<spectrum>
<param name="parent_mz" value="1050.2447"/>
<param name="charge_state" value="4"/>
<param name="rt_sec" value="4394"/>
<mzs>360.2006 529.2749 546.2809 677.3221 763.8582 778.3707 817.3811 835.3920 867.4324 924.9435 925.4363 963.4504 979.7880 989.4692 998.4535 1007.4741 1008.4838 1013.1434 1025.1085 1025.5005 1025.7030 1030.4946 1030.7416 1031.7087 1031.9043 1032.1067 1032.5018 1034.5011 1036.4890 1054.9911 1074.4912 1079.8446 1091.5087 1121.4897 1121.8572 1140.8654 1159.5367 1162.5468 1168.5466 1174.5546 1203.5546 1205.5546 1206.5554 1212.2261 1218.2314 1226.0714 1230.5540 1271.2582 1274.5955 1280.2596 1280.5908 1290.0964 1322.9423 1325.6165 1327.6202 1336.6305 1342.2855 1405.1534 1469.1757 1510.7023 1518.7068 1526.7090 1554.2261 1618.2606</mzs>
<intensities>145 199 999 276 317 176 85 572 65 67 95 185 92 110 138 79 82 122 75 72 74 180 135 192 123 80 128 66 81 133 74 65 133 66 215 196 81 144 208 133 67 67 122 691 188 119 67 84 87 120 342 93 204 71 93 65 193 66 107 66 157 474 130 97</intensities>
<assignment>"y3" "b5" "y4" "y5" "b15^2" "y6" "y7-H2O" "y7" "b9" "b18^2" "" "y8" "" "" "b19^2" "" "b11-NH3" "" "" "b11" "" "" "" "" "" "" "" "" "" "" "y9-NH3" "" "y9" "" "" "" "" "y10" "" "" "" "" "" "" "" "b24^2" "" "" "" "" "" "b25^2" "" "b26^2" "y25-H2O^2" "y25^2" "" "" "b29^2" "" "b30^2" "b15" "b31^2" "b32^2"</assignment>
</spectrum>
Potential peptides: {"DRVSAPPGSSAQQNMPPQM[Oxidation]MGGPIQASAEVAQQGTMWQGR": "75%", "DRVSAPPGSSAQQNMPPQMM[Oxidation]GGPIQASAEVAQQGTMWQGR": "15%"}
The peaks do not settle the modification site.
Protein match: AT-rich interactive domain-containing protein 1A (Arid1a, A2BH40); Organism: Mus musculus; Precursor neutral mass: 4196.950 Da

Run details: The sample was obtained from Mus musculus. The sample: strain: mouse embryonic stem cells; material: nuclear extract; treatment: DSSO cross-linking; extract: anti-ARID1A immunoprecipitation, high-pH reversed-phase fractionated. Protease used: trypsin. MS instrument: Orbitrap Fusion Lumos | fragmentation: CID.